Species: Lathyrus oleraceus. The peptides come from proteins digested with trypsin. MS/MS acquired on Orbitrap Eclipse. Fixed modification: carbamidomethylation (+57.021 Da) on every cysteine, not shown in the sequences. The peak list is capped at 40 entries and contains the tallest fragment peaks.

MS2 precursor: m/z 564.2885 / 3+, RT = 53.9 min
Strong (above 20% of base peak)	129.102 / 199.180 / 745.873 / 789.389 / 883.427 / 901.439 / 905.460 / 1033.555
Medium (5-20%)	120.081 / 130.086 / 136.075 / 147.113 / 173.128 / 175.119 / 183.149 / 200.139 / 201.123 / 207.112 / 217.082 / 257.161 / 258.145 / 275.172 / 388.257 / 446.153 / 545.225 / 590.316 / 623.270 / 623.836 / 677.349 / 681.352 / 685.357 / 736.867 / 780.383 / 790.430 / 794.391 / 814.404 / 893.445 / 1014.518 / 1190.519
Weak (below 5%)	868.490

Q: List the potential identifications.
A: LSEDNVKDLSSDLQK [almost certain, 99%]

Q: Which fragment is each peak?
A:
129.10 → y1-H2O
130.09 → y1-NH3
147.11 → y1
173.13 → a2
201.12 → b2
217.08 → internal SE
257.16 → y2-H2O
258.15 → y2-NH3
275.17 → y2
388.26 → y3
446.15 → internal SEDN
590.32 → y5
623.84 → y11++
677.35 → y6
681.35 → y12++
736.87 → y13-H2O++
745.87 → y13++
780.38 → y14-H2O++
789.39 → y14++
790.43 → y7
905.46 → y8
1014.52 → b9
1033.56 → y9

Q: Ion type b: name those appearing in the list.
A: b2 and b9.

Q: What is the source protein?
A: Ribosome-recycling factor, chloroplastic (KIW84_061683, A0A9D4W348, Pisum sativum), residues 230 to 244.

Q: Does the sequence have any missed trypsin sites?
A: Missed after K7; count 1.

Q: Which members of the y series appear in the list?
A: y1, y2, y3, y5, y6, y7, y8, y9, y11, y12, y13 and y14.